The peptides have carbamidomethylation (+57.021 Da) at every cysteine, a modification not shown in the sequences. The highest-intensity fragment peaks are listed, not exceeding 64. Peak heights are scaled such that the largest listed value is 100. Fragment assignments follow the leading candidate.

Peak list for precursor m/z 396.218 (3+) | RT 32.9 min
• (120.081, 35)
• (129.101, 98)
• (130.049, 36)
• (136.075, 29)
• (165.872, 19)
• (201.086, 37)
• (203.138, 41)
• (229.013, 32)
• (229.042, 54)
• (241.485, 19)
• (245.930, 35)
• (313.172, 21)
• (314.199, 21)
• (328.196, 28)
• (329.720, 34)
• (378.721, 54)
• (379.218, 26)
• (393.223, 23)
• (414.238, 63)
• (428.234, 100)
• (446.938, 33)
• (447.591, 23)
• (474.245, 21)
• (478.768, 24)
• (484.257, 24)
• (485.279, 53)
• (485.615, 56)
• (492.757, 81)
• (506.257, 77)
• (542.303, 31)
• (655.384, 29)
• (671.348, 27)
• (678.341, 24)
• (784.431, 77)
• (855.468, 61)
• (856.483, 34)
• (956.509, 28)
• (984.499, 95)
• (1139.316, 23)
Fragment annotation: y2 at 203.138; b4 at 542.303; b5 at 655.384; b5 2+ at 328.196; b6 at 784.431; b7 at 855.468; b7 2+ at 428.234; b8 at 984.499; b8 2+ at 492.757; a8 at 956.509
Peptide call: KRQELEAELA [99%]
Modified residues: none
Formula: C50H87N15O18
Observed mass: 1185.632 Da

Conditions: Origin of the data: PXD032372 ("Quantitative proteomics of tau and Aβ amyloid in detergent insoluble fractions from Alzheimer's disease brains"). This one is from Homo sapiens. Sarkosyl-insoluble pellets from frontal cortex of Alzheimer's disease brains were analysed by quantitative proteomics to measure amyloid-beta and tau peptides and their modifications. All runs are from AD brains; there is no control group. Sample details: material: frontal cortex; clinical group: Alzheimer's disease. Proteins were subjected to digestion with Lys-N. Run on Orbitrap Eclipse, fragmented with HCD.